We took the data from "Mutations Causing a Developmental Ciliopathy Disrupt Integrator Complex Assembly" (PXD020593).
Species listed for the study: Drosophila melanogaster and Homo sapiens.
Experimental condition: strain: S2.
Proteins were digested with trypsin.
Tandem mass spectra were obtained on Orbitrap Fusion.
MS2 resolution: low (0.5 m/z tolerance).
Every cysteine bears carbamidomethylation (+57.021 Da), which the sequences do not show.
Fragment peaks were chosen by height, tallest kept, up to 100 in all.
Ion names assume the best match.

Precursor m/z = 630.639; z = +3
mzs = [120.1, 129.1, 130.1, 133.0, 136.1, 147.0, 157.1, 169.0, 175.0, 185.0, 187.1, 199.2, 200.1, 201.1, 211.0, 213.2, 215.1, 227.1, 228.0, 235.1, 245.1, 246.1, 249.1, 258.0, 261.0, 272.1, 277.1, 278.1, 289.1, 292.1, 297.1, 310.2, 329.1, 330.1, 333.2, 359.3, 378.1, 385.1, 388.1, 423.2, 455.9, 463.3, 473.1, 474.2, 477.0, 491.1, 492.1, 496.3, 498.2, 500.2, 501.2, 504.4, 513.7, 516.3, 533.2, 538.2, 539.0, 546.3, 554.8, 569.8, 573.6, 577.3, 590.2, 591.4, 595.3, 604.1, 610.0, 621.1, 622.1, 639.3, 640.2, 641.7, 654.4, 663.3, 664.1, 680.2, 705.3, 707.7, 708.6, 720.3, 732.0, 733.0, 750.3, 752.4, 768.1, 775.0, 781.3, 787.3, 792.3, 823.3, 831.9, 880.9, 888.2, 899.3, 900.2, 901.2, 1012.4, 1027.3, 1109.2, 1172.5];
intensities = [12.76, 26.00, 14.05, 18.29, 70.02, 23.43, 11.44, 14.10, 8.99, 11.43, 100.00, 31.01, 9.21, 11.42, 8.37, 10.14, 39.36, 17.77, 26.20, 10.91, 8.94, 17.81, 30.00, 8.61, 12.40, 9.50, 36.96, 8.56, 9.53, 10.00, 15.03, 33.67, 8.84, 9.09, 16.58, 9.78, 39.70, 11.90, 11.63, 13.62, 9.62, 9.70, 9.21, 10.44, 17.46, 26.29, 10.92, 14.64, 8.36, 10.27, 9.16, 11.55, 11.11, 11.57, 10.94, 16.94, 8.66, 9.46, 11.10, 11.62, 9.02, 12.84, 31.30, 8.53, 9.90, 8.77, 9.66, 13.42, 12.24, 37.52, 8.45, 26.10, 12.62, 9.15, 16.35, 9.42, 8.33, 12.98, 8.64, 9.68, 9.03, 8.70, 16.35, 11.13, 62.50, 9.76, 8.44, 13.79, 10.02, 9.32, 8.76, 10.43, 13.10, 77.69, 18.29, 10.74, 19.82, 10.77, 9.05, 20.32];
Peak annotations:
147.0,y1
310.2,y2
423.2,y3
538.2,y4
639.3,y5
768.1,y6
899.3,y7
1012.4,y8
1172.5,y9
215.1,b2
378.1,b3
491.1,b4
590.2,b5
496.3,b8 2+
129.1,y1-H2O
750.3,y6-H2O
187.1,a2
136.1,imm Y
492.1,b4 isotope
640.2,y5 isotope
900.2,y7 isotope
Candidate: DVYIVQCLMETDLYK
P(correct): 0.99
Elemental formula: C84H132N18O27S2
Calculated monoisotopic mass: 1888.8951 Da
Intensity explained: 42%
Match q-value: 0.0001
Observed mass: 1888.895 Da
Residues the ladder does not order: D1-V2